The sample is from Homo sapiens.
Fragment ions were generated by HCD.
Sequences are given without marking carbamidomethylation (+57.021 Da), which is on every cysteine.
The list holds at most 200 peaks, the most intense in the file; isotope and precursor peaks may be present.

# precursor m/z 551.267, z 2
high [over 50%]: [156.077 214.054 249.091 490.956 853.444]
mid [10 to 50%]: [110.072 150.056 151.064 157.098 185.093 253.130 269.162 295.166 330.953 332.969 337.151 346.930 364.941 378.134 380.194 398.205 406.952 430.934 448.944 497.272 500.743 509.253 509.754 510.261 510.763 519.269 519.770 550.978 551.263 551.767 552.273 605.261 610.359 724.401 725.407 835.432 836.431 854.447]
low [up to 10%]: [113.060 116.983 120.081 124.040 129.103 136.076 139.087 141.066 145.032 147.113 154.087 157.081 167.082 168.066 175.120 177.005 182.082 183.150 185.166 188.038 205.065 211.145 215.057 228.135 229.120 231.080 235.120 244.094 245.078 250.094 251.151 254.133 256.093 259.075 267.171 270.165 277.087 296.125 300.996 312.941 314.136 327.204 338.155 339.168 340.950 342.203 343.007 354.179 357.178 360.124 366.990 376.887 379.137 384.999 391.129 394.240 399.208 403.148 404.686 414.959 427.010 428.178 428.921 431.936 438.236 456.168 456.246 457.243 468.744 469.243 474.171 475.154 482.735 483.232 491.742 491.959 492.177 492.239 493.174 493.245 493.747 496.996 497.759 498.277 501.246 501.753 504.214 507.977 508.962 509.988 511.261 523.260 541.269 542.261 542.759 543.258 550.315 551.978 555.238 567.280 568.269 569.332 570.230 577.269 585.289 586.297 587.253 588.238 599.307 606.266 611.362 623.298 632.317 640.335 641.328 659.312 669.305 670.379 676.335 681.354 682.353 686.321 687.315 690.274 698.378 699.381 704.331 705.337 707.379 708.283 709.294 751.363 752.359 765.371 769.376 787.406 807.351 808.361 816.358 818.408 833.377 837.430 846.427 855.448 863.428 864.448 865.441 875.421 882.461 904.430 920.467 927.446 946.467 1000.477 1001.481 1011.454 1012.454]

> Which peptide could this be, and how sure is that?
TM[Oxidation]ENLVELH
Match confidence: confident
Not ruled out: n/a

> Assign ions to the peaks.
853.44 → y(7)
156.08 → y(1)
249.09 → b(2)
269.16 → y(2)
497.27 → y(4)
854.45 → y(7)+i
398.21 → y(3)
519.27 → precursor-CH4SO(2+)
724.40 → y(6)
110.07 → imm(H)
835.43 → y(7)-H2O
185.09 → b(2)-CH4SO
519.77 → precursor-CH4SO(2+)+i
610.36 → y(5)
380.19 → y(3)-H2O
500.74 → y(8)(2+)
605.26 → b(5)
836.43 → y(7)-H2O+i
378.13 → b(3)
725.41 → y(6)+i
542.26 → precursor-H2O(2+)
492.18 → b(4)
456.25 → internal ENLV
357.18 → internal ENL
231.08 → b(2)-H2O
542.76 → precursor-H2O(2+)+i
498.28 → y(4)+i
501.25 → y(8)(2+)+i
399.21 → y(3)+i
314.14 → b(3)-CH4SO
611.36 → y(5)+i
468.74 → y(8)-CH4SO(2+)
277.09 → internal M[Oxidation]E
704.33 → b(6)
1000.48 → y(8)
251.15 → y(2)-H2O
342.20 → internal LVE
588.24 → b(5)-NH3
250.09 → b(2)+i
270.17 → y(2)+i
157.08 → y(1)+i
501.75 → y(8)(2+)+2i
707.38 → y(6)-NH3
339.17 → internal ENL-H2O
855.45 → y(7)+2i
587.25 → b(5)-H2O
360.12 → b(3)-H2O
244.09 → internal EN
475.15 → b(4)-NH3
469.24 → y(8)-CH4SO(2+)+i
577.27 → a(5)
705.34 → b(6)+i
606.27 → b(5)+i
327.20 → internal NLV
391.13 → internal M[Oxidation]EN
837.43 → y(7)-H2O+2i
833.38 → b(7)
882.46 → b(8)-CH4SO
1001.48 → y(8)+i
474.17 → b(4)-H2O
492.24 → y(8)-H2O(2+)+i
640.34 → b(6)-CH4SO
504.21 → internal M[Oxidation]ENL
229.12 → internal VE
946.47 → b(8)
543.26 → precursor-H2O(2+)+2i
228.14 → internal NL
259.08 → internal M[Oxidation]E-H2O
676.34 → a(6)
491.74 → y(8)-H2O(2+)
428.18 → b(4)-CH4SO
379.14 → b(3)+i
686.32 → b(6)-H2O
769.38 → b(7)-CH4SO

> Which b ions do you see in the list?
b2, b3, b4, b5, b6, b7 and b8.